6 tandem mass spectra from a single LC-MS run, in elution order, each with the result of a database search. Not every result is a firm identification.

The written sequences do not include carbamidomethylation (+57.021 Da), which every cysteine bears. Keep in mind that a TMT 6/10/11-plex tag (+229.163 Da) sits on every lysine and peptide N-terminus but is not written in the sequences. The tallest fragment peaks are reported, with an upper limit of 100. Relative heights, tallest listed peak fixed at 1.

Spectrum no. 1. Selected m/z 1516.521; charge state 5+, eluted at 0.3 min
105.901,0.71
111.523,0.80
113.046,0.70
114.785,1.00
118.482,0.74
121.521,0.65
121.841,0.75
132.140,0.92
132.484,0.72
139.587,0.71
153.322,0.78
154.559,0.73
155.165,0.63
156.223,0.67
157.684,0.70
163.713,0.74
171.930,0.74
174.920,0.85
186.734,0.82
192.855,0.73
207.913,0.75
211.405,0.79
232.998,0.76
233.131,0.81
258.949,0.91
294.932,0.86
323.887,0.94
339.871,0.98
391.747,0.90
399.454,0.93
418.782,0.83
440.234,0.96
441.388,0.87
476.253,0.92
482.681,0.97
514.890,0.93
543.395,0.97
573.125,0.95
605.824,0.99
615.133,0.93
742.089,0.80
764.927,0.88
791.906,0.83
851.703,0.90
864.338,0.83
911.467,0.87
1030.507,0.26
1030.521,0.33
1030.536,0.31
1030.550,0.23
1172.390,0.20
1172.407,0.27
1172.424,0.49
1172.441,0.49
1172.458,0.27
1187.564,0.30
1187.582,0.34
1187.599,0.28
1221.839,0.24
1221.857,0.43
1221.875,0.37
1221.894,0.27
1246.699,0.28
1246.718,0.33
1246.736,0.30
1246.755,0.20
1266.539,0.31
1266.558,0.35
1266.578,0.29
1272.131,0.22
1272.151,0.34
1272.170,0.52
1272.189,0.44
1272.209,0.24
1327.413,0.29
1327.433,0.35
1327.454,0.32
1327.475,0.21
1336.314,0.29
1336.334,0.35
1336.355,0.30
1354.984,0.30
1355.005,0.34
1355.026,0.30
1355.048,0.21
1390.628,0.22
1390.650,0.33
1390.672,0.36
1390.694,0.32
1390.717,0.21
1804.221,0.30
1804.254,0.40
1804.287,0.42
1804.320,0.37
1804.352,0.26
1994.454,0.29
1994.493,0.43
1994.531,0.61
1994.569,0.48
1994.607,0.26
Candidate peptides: not identified

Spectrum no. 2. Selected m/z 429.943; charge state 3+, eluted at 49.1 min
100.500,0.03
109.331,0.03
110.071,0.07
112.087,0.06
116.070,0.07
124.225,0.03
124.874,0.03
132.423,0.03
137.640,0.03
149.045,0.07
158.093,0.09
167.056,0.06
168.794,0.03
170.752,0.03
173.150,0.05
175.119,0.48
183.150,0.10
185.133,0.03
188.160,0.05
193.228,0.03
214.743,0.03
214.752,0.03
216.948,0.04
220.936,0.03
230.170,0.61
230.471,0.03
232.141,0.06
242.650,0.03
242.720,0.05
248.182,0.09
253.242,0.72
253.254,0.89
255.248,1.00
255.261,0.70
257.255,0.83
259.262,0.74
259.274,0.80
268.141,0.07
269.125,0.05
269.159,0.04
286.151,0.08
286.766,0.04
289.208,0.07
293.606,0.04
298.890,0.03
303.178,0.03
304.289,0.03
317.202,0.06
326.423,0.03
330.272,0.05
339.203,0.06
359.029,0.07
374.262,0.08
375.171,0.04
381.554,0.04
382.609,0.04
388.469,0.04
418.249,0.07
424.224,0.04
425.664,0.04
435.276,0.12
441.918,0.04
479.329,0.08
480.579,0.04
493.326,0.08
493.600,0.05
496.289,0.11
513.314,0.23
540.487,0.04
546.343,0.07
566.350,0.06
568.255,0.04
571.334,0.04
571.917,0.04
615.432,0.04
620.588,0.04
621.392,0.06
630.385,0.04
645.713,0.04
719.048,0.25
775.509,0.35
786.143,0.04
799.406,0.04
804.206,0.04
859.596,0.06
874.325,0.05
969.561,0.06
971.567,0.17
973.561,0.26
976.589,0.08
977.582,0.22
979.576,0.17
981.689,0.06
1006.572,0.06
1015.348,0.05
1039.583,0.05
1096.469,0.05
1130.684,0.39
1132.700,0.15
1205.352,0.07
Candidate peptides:
  STKPLQR | moderate, 65%
Labelled peaks:
112.087,imm(R-NH3)
158.093,y1-NH3
175.119,y1
230.170,cleaved tag
286.151,y2-NH3
289.208,a1
303.178,y2
317.202,b1
418.249,b2
493.326,b5^2+
496.289,y4-NH3
513.314,y4
775.509,b3

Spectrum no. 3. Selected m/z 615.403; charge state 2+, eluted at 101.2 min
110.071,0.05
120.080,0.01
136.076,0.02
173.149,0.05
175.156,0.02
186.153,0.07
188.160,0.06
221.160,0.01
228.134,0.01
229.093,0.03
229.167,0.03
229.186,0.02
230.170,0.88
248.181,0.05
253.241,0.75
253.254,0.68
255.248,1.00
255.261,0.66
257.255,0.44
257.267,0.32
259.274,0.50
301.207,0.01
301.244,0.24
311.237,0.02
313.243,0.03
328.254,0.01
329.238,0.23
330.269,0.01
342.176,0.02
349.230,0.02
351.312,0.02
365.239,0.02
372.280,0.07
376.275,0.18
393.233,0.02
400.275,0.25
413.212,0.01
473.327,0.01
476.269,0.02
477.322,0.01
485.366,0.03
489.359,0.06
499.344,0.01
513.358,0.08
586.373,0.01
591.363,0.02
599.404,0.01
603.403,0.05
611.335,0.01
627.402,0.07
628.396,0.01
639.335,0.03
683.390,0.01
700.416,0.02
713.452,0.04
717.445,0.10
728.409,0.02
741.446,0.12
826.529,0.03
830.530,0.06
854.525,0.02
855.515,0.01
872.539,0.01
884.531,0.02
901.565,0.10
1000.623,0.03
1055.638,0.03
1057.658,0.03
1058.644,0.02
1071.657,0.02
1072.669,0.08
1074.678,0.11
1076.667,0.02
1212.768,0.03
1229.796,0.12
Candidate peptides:
  VALNNLK | high, 90%
Labelled peaks:
230.170,cleaved tag
301.244,a1
329.238,b1
342.176,internal-LNN
372.280,a2
376.275,y1
400.275,b2
413.212,internal-ALNN
485.366,a3
489.359,y2
513.358,b3
586.373,y3-NH3
599.404,a4
603.403,y3
627.402,b4
700.416,y4-NH3
713.452,a5
717.445,y4
741.446,b5
826.529,a6
830.530,y5
854.525,b6
884.531,y6-NH3
901.565,y6
1229.796,p

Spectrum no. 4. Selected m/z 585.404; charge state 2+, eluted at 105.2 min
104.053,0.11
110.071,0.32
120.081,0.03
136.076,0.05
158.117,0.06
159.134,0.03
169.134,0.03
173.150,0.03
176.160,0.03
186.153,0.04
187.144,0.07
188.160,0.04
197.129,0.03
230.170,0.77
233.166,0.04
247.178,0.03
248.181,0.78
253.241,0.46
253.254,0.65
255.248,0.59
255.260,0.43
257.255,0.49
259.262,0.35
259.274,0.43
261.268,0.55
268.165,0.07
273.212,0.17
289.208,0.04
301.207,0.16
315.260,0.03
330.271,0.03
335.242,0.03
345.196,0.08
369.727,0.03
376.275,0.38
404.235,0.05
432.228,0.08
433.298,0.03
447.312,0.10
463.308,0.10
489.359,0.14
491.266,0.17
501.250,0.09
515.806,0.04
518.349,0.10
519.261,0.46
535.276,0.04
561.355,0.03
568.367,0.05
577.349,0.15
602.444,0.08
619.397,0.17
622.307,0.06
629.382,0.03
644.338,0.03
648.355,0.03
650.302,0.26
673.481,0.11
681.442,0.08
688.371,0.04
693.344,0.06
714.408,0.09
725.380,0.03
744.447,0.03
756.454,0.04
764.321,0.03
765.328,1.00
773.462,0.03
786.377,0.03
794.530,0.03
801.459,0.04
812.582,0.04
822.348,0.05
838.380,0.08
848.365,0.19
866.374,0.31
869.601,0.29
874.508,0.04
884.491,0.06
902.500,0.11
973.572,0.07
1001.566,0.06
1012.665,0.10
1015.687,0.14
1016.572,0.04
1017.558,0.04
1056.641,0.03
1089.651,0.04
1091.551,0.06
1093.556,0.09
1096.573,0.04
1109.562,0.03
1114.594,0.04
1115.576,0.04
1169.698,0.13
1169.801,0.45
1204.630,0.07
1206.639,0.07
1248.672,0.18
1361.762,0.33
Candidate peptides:
  APVAIIK | low, 55%
Labelled peaks:
230.170,cleaved tag
273.212,a1
301.207,b1
376.275,y1
489.359,y2
568.367,b4
602.444,y3
673.481,y4
681.442,b5
794.530,b6
869.601,y6
1169.801,p

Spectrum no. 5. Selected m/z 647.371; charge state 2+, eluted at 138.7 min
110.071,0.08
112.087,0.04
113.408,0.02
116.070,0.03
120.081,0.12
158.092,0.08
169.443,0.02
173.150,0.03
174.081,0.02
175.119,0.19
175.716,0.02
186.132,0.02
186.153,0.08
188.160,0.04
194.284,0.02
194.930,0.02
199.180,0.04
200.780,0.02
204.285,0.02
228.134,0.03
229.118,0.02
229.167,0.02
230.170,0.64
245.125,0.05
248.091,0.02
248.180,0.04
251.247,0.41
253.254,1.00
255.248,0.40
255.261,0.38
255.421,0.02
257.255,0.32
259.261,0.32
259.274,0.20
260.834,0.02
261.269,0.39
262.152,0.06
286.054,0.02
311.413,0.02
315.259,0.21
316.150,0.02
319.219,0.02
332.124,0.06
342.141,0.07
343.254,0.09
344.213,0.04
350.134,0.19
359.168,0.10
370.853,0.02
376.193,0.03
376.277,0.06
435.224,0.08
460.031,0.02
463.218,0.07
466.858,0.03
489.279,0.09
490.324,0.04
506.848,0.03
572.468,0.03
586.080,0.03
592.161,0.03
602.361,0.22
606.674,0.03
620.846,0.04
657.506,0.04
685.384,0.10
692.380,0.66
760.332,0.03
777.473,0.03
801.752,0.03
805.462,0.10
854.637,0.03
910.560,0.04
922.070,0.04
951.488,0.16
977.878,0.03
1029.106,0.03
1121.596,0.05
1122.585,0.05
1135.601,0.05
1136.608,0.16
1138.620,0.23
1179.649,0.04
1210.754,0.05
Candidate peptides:
  IFSDIINSR | high, 95%
Labelled peaks:
112.087,imm(R-NH3)
120.081,imm(F)
158.092,y1-NH3
175.119,y1
230.170,cleaved tag
245.125,y2-NH3
262.152,y2
315.259,a1
316.150,internal-SDI
332.124,internal-FSD-H2O
343.254,b1
350.134,internal-FSD
359.168,y3-NH3
376.193,y3
463.218,internal-FSDI
489.279,y4
490.324,b2
602.361,y5
692.380,b4
777.473,a5
805.462,b5
951.488,y8

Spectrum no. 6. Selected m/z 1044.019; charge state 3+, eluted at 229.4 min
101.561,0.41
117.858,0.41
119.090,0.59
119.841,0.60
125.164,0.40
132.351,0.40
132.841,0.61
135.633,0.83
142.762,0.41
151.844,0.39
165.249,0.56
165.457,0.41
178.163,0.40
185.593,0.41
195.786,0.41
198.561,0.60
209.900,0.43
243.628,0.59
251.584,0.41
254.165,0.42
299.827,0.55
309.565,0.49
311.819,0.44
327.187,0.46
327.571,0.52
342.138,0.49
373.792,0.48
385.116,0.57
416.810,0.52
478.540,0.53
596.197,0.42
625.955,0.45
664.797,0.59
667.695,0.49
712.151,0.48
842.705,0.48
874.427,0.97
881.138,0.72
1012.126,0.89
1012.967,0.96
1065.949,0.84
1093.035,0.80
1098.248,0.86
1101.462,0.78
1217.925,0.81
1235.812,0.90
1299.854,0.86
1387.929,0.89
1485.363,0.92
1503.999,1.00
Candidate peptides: unidentified

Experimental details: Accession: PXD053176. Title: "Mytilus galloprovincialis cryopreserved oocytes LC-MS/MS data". The sample is from Mytilus galloprovincialis. Recorded for this sample: material: oocytes; multiplexed conditions: seawater control, DMSO 1.5 M, ethylene glycol 1.5 M, each cryoprotectant with flash freezing or monitored slow freezing; fraction: 7. The protein sample was treated with trypsin for digestion. The measurements were made on LTQ Orbitrap Elite.